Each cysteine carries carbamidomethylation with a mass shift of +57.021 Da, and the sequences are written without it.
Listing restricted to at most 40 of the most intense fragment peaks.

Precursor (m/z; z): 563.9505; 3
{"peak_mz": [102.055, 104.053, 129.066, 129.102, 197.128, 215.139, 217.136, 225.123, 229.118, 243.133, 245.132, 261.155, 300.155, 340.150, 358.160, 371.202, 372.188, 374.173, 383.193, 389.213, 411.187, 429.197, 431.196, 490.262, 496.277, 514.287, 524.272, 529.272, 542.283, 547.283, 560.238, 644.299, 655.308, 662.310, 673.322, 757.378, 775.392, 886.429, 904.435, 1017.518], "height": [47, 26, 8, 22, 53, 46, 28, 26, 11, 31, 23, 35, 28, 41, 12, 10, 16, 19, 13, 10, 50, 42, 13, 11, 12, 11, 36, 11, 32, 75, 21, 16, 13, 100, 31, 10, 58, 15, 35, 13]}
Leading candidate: EIDAIMLELDGTQNK
Confidence in the match: 99%
Formula: C71H120N18O27S
Precursor error: +0.3 ppm
Intensity explained: 90%
Backbone bonds with an ion: 12 of 14
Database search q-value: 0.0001
Protein: phosphopyruvate hydratase (AXG93_2839s1230, A0A176VEL9)
Species: Marchantia polymorpha
Measured neutral mass: 1688.830 Da
Stretches of unproven order: E1-I2, N14-K15
Peak annotations:
102.055  a1
104.053  M immonium
129.102  y1-H2O
215.139  a2
217.136  int. IM-CO
225.123  b2-H2O
229.118  int. ID
243.133  b2
245.132  int. IM
261.155  y2
300.155  int. IDA
340.150  b3-H2O
358.160  b3
371.202  y3-H2O
372.188  y3-NH3
374.173  int. MLE
389.213  y3
411.187  b4-H2O
429.197  b4
431.196  int. DAIM
490.262  y4
514.287  a5
524.272  b5-H2O
529.272  y5-H2O
542.283  b5
547.283  y5
644.299  y6-H2O
655.308  b6-H2O
662.310  y6
673.322  b6
757.378  y7-H2O
775.392  y7
886.429  y8-H2O
904.435  y8
1017.518  y9

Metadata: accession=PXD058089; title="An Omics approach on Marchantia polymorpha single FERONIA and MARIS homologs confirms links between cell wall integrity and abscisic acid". Sample from Marchantia polymorpha. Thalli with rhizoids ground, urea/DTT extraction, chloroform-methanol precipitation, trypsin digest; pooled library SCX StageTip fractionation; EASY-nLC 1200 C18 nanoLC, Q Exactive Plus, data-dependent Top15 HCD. Sample conditions: run type: fraction series; material: thallus with rhizoids; pooled conditions: Tak-1, Tak-2, Mpfer-1, Mpmri-1; extract: strong cation exchange fractionation; fraction: SCX fraction 5. Digestion enzyme: trypsin. The fragmentation method was HCD, and the measurements were made on Q Exactive Plus.